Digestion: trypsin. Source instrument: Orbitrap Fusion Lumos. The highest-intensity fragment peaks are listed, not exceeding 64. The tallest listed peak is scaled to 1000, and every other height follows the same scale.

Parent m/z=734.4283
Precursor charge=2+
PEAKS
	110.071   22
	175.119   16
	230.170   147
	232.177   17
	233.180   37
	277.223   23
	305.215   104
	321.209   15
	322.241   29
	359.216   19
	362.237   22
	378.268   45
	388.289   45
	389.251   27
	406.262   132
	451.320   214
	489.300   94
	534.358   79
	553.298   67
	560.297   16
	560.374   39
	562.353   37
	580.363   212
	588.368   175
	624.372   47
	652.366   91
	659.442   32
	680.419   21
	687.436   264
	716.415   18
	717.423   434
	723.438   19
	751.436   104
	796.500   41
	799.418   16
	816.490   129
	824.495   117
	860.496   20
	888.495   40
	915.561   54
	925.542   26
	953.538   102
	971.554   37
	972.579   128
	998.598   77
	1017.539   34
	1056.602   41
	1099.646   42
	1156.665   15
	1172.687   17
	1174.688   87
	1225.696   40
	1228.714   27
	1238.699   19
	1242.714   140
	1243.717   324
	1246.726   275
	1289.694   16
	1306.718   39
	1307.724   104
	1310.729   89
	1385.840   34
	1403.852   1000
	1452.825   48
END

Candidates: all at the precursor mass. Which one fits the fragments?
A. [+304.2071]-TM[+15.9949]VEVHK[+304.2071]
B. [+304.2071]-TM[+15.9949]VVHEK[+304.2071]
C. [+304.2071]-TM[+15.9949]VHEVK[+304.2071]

B, peptide [+304.2071]-TM[+15.9949]VVHEK[+304.2071]. The b and y ions that match come to 9 for A, 11 for B and 7 for C.

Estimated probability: 99%
Peaks accounted for: y3 (717.423), b4-CH4SO (687.436), y1 (451.320), y2 (580.363), b3-CH4SO (588.368), b1 (406.262), y4 (816.490), b5-CH4SO (824.495), cleaved tag (305.215), b4 (751.436), b6-CH4SO (953.538), b2-CH4SO (489.300), b3 (652.366), y6-CH4SO (998.598), b2 (553.298), y5 (915.561), a3 (624.372), a1 (378.268), b5 (888.495), y2-H2O (562.353), b6 (1017.539), immonium H (110.071), a5 (860.496), a4 (723.438)